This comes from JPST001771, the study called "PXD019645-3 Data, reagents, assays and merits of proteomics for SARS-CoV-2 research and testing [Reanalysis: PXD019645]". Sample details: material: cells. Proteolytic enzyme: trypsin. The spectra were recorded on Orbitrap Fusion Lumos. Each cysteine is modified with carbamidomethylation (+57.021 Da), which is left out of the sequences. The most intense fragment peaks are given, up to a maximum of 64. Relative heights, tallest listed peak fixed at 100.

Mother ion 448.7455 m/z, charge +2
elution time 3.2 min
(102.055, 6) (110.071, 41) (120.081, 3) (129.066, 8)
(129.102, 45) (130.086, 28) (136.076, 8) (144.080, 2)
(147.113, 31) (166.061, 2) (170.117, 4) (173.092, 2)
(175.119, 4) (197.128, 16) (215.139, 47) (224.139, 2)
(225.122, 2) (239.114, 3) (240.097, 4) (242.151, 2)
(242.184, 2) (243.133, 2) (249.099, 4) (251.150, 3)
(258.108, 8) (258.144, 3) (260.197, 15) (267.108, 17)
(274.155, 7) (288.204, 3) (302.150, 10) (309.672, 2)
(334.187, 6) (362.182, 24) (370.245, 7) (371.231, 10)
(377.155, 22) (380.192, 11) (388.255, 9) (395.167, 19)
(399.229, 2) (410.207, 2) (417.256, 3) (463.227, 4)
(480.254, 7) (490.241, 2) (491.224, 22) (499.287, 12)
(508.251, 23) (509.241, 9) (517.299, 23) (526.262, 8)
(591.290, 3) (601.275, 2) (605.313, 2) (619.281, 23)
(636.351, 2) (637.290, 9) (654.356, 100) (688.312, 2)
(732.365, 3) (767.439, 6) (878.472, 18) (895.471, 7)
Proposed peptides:
* EIHEQLK (99%)
PTMs: none
Chemical formula: C39H65N11O13
Monoisotopic mass: 895.4763 Da
Explained intensity: 80%
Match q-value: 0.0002
Neutral mass: 895.476 Da
Stretches of unproven order: none
Labelled peaks:
(102.055, 6) [a1] (110.071, 41) [H immonium] (120.081, 3) [none] (129.066, 8) [none]
(129.102, 45) [y1-H2O] (130.086, 28) [y1-NH3] (136.076, 8) [none] (144.080, 2) [none]
(147.113, 31) [y1] (166.061, 2) [none] (170.117, 4) [none] (173.092, 2) [none]
(175.119, 4) [none] (197.128, 16) [none] (215.139, 47) [a2] (224.139, 2) [none]
(225.122, 2) [b2-H2O] (239.114, 3) [int. HE-CO] (240.097, 4) [int. EQ-H2O] (242.151, 2) [int. QL]
(242.184, 2) [y2-H2O] (243.133, 2) [b2] (249.099, 4) [int. HE-H2O] (251.150, 3) [int. IH]
(258.108, 8) [int. EQ] (258.144, 3) [none] (260.197, 15) [y2] (267.108, 17) [int. HE]
(274.155, 7) [none] (288.204, 3) [none] (302.150, 10) [none] (309.672, 2) [none]
(334.187, 6) [none] (362.182, 24) [b3-H2O] (370.245, 7) [y3-H2O] (371.231, 10) [y3-NH3]
(377.155, 22) [int. HEQ-H2O] (380.192, 11) [b3] (388.255, 9) [y3] (395.167, 19) [int. HEQ]
(399.229, 2) [none] (410.207, 2) [none] (417.256, 3) [none] (463.227, 4) [none]
(480.254, 7) [none] (490.241, 2) [none] (491.224, 22) [b4-H2O] (499.287, 12) [y4-H2O]
(508.251, 23) [int. IHEQ] (509.241, 9) [none] (517.299, 23) [y4] (526.262, 8) [none]
(591.290, 3) [none] (601.275, 2) [none] (605.313, 2) [none] (619.281, 23) [b5-H2O]
(636.351, 2) [y5-H2O] (637.290, 9) [b5] (654.356, 100) [y5] (688.312, 2) [none]
(732.365, 3) [b6-H2O] (767.439, 6) [y6] (878.472, 18) [none] (895.471, 7) [none]